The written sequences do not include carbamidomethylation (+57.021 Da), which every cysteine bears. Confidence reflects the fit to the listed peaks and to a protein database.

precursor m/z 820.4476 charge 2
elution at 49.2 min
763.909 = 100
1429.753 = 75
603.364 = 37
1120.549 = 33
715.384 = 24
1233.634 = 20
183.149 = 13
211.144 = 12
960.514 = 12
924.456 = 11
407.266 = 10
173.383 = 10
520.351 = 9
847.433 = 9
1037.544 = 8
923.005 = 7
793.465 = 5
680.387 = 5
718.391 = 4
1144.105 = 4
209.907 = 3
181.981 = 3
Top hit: LPPVLCIEDPFLAR
Reliability: almost certain, 99%
Mods: only the fixed ones
Precursor error: +0.2 ppm
Explained intensity: 91%
Bonds covered: 8 of 13
Order not shown by the fragments: P3-V4, P10-R14
Peak identities: 603.364 [y5] | 718.391 [y6] | 847.433 [y7] | 960.514 [y8] | 1120.549 [y9] | 1233.634 [y10] | 1429.753 [y12] | 715.384 [y12 2+] | 763.909 [y13 2+] | 211.144 [b2] | 407.266 [b4] | 520.351 [b5] | 680.387 [b6] | 793.465 [b7] | 1037.544 [b9] | 183.149 [a2]

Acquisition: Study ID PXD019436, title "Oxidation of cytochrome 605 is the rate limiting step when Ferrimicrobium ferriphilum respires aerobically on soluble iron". organism=Ferrimicrobium acidiphilum DSM 19497. Conditions of this sample: strain: DSM 19497; material: cells. Proteins were subjected to digestion with trypsin. MS2 spectra: HCD, acquired on Orbitrap Fusion.